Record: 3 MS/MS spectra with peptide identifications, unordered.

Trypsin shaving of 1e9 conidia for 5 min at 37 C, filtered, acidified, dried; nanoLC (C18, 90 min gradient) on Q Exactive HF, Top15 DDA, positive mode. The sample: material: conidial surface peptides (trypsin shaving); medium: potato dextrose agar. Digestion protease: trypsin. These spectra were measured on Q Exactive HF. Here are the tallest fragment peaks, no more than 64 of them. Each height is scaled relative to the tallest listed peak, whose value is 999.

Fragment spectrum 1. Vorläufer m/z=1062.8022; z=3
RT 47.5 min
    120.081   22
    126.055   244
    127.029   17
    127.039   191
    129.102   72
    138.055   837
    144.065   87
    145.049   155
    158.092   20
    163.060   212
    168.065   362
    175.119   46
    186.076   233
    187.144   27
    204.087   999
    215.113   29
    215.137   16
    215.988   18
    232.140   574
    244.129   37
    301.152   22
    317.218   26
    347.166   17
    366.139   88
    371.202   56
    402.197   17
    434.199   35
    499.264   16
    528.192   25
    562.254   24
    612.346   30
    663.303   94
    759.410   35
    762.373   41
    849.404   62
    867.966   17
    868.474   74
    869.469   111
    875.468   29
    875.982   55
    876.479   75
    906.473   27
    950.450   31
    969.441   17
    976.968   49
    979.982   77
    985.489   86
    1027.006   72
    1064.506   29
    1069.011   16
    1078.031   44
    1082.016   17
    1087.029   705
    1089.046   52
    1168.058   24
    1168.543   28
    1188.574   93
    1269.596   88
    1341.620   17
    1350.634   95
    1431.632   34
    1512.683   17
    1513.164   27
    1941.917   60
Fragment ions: 175.119 y1, 232.140 y2, 347.166 y3, 434.199 y4, 562.254 y5, 663.303 y6, 762.373 y7, 849.404 y8, 950.450 y9, 1064.506 y10, 371.202 b3, 499.264 b4, 612.346 b5, 759.410 b6, 906.473 b7, 158.092 y1-17, 215.113 y2-17, 1341.620 y12-17, 138.055 ox HexNAc fragment, 144.065 ox HexNAc fragment, 168.065 ox HexNAc-2H2O, 186.076 ox HexNAc-H2O, 204.087 ox HexNAc, 366.139 ox HexHexNAc, 528.192 ox Hex2HexNAc, 985.489 Y0^2+, 1087.029 Y1^2+, 1188.574 Y2^2+, 1269.596 Y3^2+, 1350.634 Y4^2+, 1431.632 Y5^2+, 402.197 internal NTSV, 120.081 immonium F
Proposed peptide: VDRQIFFN(+1216.42)TSVTQSDGR
Match probability: 90%
Close rivals: nothing close
Modified residues: an N-glycan of composition HexNAc2Hex5 on N8; Bonds covered: 14 of 16; Neutral mass: 3185.385 Da

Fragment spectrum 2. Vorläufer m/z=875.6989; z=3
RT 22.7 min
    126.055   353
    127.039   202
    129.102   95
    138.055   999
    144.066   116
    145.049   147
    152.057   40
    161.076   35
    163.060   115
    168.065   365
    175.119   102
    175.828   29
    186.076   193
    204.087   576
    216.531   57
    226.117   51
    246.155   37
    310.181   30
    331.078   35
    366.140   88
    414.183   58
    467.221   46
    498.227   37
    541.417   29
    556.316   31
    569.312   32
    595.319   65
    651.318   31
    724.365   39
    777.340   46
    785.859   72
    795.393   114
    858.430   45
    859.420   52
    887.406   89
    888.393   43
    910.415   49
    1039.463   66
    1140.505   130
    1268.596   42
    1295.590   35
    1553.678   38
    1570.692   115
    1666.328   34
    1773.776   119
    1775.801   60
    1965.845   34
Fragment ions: 175.119 y1, 467.221 y3, 595.319 y4, 724.365 y5, 795.393 y6, 910.415 y7, 1039.463 y8, 1140.505 y9, 1268.596 y10, 414.183 b4-17, 161.076 a2, 138.055 ox HexNAc fragment, 144.066 ox HexNAc fragment, 168.065 ox HexNAc-2H2O, 186.076 ox HexNAc-H2O, 204.087 ox HexNAc, 366.140 ox HexHexNAc, 785.859 Y0^2+, 887.406 Y1^2+, 1570.692 Y0, 1773.776 Y1
Proposed peptide: GMN(+1054.37)KTEDAEKYER
Match probability: 90%
Close rivals: nothing close
Modified residues: an N-glycan of composition HexNAc2Hex4 on N3; Bonds covered: 9 of 12; Neutral mass: 2624.075 Da

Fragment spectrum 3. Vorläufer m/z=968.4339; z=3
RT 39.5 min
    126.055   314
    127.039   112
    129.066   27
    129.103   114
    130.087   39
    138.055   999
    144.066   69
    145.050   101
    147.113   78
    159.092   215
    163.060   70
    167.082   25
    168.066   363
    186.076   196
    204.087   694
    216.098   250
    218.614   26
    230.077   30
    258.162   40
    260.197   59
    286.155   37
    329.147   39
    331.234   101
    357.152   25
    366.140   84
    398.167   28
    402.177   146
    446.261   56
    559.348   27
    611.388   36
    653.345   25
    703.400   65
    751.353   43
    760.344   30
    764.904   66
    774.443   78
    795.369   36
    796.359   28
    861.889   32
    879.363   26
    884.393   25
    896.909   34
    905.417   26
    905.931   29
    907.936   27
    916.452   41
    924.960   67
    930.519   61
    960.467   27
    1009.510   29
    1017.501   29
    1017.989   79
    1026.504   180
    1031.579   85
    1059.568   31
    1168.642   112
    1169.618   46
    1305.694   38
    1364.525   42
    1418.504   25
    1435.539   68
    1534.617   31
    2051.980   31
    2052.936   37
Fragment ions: 147.113 y1, 260.197 y2, 331.234 y3, 446.261 y4, 559.348 y5, 703.400 y7, 774.443 y8, 930.519 y10, 1031.579 y11, 1168.642 y12, 1305.694 y13, 653.345 y13^2+, 230.077 b2, 329.147 b3, 795.369 b16^2+, 129.103 y1-18, 130.087 y1-17, 138.055 ox HexNAc fragment, 144.066 ox HexNAc fragment, 168.066 ox HexNAc-2H2O, 186.076 ox HexNAc-H2O, 204.087 ox HexNAc, 366.140 ox HexHexNAc, 924.960 Y0^2+, 1026.504 Y1^2+, 2051.980 Y1, 129.066 internal AG, 216.098 internal TN
Proposed peptide: DN(+1054.37)VTNHHTGVAGSLDAIK
Match probability: 90%
Close rivals: nothing close
Modified residues: an N-glycan of composition HexNAc2Hex4 on N2; Bonds covered: 13 of 17; Neutral mass: 2902.280 Da